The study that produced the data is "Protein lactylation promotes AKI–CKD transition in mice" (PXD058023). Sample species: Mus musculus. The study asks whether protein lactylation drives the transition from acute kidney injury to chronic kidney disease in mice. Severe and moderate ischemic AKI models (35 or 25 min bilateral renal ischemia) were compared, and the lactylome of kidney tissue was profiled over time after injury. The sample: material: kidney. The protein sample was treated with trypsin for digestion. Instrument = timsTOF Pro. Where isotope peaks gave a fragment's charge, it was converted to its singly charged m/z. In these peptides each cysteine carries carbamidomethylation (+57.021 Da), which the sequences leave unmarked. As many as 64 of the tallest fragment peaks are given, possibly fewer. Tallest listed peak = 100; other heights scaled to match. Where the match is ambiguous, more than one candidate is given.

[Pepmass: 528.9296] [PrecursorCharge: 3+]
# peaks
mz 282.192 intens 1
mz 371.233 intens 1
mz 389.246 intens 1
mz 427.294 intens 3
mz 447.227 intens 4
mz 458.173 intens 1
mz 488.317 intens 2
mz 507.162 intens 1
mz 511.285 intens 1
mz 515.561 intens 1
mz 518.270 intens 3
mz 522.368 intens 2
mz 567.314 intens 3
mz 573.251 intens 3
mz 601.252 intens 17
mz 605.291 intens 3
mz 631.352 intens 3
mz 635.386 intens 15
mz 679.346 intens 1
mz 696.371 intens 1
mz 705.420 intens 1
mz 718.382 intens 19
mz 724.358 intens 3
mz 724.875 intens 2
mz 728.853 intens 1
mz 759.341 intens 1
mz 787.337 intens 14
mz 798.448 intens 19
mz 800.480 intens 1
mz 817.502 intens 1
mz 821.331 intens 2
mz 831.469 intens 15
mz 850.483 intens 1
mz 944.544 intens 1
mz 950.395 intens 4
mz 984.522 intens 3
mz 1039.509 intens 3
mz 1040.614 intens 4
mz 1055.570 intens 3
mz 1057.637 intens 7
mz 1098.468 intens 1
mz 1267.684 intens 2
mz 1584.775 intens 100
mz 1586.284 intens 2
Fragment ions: 389.246 y3 +NKK, 488.317 y4 +V, 635.386 y5 +F, 798.448 y6 +Y, 984.522 y7 +W, 1055.570 y8 +A, 724.358 y12^2, 601.252 b6, 787.337 b7 +W, 950.395 b8 +Y, 759.341 a7, 1584.775 parent
Proposed peptide: HFGGMAWYFVNKK
Match confidence: secure
PTMs: none
Molecular formula: C77H105N19O16S
Theoretical neutral mass: 1583.7707 Da
Mass error: -2.4 ppm
Cleavages seen: 7 of 12
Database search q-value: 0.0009
Organism: Mus musculus
Observed mass: 1583.767 Da
Stretches of unproven order: F2-M5, N11-K13